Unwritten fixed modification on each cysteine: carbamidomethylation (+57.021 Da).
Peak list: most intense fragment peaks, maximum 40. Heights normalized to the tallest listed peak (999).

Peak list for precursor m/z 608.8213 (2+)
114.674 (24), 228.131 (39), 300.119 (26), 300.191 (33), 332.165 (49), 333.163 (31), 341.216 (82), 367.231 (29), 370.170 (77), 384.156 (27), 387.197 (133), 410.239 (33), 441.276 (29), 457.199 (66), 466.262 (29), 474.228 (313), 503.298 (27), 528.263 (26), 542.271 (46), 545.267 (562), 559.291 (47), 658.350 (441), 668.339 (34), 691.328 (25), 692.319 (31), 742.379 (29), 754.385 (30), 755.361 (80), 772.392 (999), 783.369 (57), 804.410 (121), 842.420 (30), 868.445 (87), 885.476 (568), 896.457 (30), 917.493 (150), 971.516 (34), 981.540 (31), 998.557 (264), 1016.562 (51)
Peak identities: 387.197 y3, 474.228 y4, 545.267 y5, 658.350 y6, 772.392 y7, 885.476 y8, 998.557 y9, 332.165 b3, 559.291 b5, 370.170 y3-NH3, 457.199 y4-NH3, 754.385 y7-H2O, 755.361 y7-NH3, 868.445 y8-NH3, 981.540 y9-NH3, 228.131 internal-LN, 300.119 internal-SPD, 341.216 internal-LLN
Candidate: SMLLNLASPDR (prob. 0.99)
Theoretical neutral mass: 1215.6282 Da
Backbone bonds with an ion: 7 of 10
From protein: Complement component c3b, tandem duplicate 2 (LOC109047018, A0A8C2FSH7)
Precursor neutral mass: 1215.628 Da
Residues whose order the peaks leave open: S1-M2, P9-R11
Likely co-fragmented peptide: SLVLLDVSENK, charge 2, m/z 608.84; its peaks: 300.191 b3, 691.328 y6, 804.410 y7, 917.493 y8, 1016.562 y9

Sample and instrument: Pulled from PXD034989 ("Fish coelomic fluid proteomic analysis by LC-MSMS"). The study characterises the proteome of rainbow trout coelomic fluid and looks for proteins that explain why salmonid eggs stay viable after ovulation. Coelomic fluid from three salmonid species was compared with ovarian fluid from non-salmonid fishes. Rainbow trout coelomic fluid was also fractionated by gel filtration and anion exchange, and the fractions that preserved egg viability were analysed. Digestion protease: trypsin. MS instrument: timsTOF Pro.